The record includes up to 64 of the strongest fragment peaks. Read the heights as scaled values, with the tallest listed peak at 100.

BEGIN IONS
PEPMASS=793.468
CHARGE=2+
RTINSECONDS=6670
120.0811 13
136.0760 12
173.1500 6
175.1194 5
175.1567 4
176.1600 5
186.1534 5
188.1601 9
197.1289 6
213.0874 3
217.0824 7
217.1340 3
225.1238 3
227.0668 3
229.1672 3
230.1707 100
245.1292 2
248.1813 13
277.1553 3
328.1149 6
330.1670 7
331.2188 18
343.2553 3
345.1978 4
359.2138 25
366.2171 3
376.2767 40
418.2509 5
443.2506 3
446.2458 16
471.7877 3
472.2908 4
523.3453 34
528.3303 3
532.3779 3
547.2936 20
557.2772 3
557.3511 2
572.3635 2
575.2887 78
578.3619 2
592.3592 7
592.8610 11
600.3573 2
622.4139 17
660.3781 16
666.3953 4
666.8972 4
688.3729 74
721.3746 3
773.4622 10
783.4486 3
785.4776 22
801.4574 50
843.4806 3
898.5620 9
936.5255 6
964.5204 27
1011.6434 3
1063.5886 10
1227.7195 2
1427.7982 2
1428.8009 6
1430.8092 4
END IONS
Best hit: [+229.1629]-ESELIYVFK[+229.1629]
Reliability: high, 99%
Not ruled out: -
Mods: a TMT 6/10/11-plex tag on the N-terminus and a TMT 6/10/11-plex tag on K9
Intensity explained: 81%
Source protein: MICAL-like protein 1 (Micall1, Q8BGT6)
Position in protein: 746-754
Measured neutral mass: 1584.921 Da
Residues whose order the peaks leave open: none
Annotated peaks: Imm-F (120.0811), Imm-Y (136.0760), internal-SE (217.0824), cleaved tag (230.1707), internal-IY (277.1553), internal-SEL (330.1670), a1 (331.2188), b1 (359.2138), y1 (376.2767), a2 (418.2509), internal-SELI (443.2506), b2 (446.2458), y2 (523.3453), a3 (547.2936), b3-H2O (557.2772), b3 (575.2887), y3 (622.4139), a4 (660.3781), b4 (688.3729), a5 (773.4622), b5-H2O (783.4486), y4 (785.4776), b5 (801.4574), y5 (898.5620), a6 (936.5255), b6 (964.5204), y6 (1011.6434), b7 (1063.5886), y8 (1227.7195)

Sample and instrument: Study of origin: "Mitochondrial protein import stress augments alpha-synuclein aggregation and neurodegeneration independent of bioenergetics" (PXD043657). Source species: Mus musculus. Conditions of this sample: material: spinal cord, Triton X-100 insoluble fraction; extract: 0.5% Triton X-100 insoluble fraction. The proteins underwent trypsin digestion. MS instrument: Orbitrap Fusion Lumos.